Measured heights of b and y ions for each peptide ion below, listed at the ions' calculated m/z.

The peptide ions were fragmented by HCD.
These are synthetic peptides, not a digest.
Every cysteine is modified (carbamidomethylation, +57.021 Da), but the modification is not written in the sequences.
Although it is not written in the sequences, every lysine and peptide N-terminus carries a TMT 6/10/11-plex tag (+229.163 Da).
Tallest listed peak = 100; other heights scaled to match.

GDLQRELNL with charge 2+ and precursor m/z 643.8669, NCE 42
132.10 = 8 "y1"
246.14 = 14 "y2"
287.19 = 12 "b1"
400.23 = 30 "b5++"
402.22 = 100 "b2"
464.76 = 29 "b6++"
515.30 = 52 "b3"
521.30 = 12 "b7++"
578.32 = 16 "b8++"
643.36 = 51 "b4"
644.37 = 85 "y5"
772.43 = 22 "y6"
885.52 = 44 "y7"

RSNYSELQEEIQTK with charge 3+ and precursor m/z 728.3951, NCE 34
303.19 = 4 "y3++"
359.74 = 2 "y4++"
375.71 = 2 "b4++"
376.28 = 36 "y1"
386.27 = 3 "b1"
419.22 = 6 "b5++"
477.32 = 77 "y2"
483.75 = 53 "b6++"
540.29 = 28 "b7++"
604.32 = 68 "b8++"
605.38 = 76 "y3"
668.84 = 66 "b9++"
718.47 = 40 "y4"
733.36 = 100 "b10++"
750.41 = 2 "b4"
789.90 = 17 "b11++"
798.92 = 2 "y11++"
837.44 = 3 "b5"
847.51 = 21 "y5"
853.93 = 10 "b12++"
904.45 = 2 "b13++"
966.48 = 16 "b6"
976.55 = 15 "y6"
1079.57 = 9 "b7"
1104.61 = 4 "y7"
1207.63 = 4 "b8"
1217.69 = 1 "y8"
1336.67 = 2 "b9"
1465.71 = 3 "b10"

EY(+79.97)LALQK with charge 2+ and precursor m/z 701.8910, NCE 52
359.21 = 100 "b1"
376.28 = 27 "y1"
504.33 = 10 "y2"
602.24 = 50 "b2"
617.42 = 6 "y3"
688.46 = 3 "y4"
715.33 = 22 "b3"
786.36 = 14 "b4"